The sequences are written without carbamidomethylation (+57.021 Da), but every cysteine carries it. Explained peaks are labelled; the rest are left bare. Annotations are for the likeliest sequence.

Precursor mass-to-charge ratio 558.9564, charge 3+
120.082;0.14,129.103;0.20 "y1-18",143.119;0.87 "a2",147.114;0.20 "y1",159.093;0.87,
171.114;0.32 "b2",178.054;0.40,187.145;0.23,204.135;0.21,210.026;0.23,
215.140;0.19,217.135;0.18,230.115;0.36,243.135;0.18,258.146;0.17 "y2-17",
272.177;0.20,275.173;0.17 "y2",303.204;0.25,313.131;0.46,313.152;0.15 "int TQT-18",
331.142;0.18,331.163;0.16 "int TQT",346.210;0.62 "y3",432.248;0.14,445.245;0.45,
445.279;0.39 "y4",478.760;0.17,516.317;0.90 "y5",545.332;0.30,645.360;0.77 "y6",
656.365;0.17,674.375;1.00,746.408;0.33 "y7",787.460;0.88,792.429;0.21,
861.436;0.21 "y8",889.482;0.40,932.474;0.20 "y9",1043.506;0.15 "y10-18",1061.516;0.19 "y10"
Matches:
  GITQTIEADTEAVAQK (prob. 99%)
Theoretical neutral mass: 1673.8472 Da
Mass error: +0.1 ppm
Intensity explained: 43%
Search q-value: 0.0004
Protein match: SPFH domain / Band 7 family protein (KsCSTR_06140, Q1PZW5)
Observed mass: 1673.847 Da
Order not fixed by the main ion series: G1-I2, T3-I6

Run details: Organism(s): Candidatus Kuenenia stuttgartensis. The peptides come from proteins digested with trypsin. Setup: Orbitrap Fusion, HCD.